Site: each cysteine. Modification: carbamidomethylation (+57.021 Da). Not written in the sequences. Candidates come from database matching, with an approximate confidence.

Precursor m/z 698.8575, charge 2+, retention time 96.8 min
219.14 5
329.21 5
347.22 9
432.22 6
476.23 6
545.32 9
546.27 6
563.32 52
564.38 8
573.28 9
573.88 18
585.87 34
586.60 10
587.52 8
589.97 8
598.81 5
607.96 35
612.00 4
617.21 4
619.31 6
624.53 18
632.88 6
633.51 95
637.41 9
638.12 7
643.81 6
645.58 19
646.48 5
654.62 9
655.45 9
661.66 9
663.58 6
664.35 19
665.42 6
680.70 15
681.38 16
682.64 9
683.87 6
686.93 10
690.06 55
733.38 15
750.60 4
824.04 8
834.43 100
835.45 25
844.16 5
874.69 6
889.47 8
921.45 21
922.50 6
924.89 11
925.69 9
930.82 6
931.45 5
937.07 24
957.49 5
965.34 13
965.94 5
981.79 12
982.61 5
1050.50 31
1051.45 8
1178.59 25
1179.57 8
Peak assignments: 219.14 y2, 329.21 y3-H2O, 347.22 y3, 476.23 y4, 545.32 y5-H2O, 563.32 y5, 564.38 y5 13C, 589.97 b11++, 598.81 y11-H2O++, 607.96 y11++, 633.51 b12++, 664.35 b6, 665.42 b6 13C, 690.06 p-H2O++, 733.38 y7, 834.43 b8, 835.45 b8 13C, 889.47 y8, 921.45 b9, 922.50 b9 13C, 1050.50 b10, 1051.45 b10 13C, 1178.59 b11, 1179.57 b11 13C
Call: [Gln->pyro-Glu]-QAPDLRGISEQSL
P(correct): 0.99
Modifications: cyclisation to pyroglutamate on the N-terminus | Molecular formula: C59H97N17O22 | Calculated mass: 1395.6994 Da | Explained intensity: 60% | Cleavages seen: 8 of 12 | From protein: Alpha-2-antiplasmin (SERPINF2, P08697) | Protein positions: 361-373 | Protein's organism: Homo sapiens | Residues whose order the peaks leave open: Q1-A2, P3-L5, G7-I8

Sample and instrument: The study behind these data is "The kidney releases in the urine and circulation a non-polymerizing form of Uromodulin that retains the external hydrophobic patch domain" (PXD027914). Taxon: Homo sapiens. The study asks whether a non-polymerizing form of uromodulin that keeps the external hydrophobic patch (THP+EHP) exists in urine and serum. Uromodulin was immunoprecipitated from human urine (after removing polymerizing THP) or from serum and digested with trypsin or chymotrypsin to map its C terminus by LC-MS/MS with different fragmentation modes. Immunoprecipitation with anti-THP+EHP antibody; urea denaturation, TCEP reduction, chloroacetamide alkylation, PNGase F deglycosylation, trypsin/LysC or chymotrypsin digestion, C18 cleanup; Orbitrap Fusion Lumos (CID or EThcD) or Exploris 480 with FAIMS. Conditions of this sample: method: Orbitrap Fusion Lumos, chymotrypsin digest, CID. Digest: chymotrypsin. Fragmentation type: CID. Fragment masses are of low resolution, good to about 0.5 m/z.